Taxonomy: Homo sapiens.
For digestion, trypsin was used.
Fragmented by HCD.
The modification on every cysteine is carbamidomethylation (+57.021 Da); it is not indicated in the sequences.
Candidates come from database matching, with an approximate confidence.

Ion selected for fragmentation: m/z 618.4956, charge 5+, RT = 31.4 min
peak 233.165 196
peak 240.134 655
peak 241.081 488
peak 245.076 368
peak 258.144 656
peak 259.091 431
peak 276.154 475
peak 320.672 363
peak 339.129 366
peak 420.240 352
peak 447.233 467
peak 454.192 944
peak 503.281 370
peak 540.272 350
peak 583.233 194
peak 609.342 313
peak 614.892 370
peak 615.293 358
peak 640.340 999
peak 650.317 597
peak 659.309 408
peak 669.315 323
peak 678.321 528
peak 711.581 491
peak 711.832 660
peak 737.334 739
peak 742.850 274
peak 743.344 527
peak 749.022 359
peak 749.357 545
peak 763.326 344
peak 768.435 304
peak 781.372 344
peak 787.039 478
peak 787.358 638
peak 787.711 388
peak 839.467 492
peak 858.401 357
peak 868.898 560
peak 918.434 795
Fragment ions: 276.154 is y2; 503.281 is y4; 640.340 is y5; 320.672 is y5^2; 768.435 is y6; 839.467 is y7; 420.240 is y7^2; 678.321 is y11^2; 742.850 is y12^2; 749.022 is y18^3; 787.039 is y19^3; 258.144 is y2-H2O; 540.272 is y9-H2O^2; 669.315 is y11-H2O^2; 454.192 is b4-H2O; 583.233 is b5-H2O; 737.334 is b12-NH3^2; 858.401 is b14-NH3^2; 614.892 is prec-NH3^5; 241.081 is int(EE-H2O); 245.076 is int(ED); 259.091 is int(EE); 749.357 is y18^3+i
Candidate: QVEDEKNSFREQLEEEEEAKHNLEK with an M+1 precursor
Conf.: 0.90
Formula: C129H203N37O51
Monoisotopic mass: 3086.4429 Da
Explained intensity: 57%
Bonds covered: 9 of 24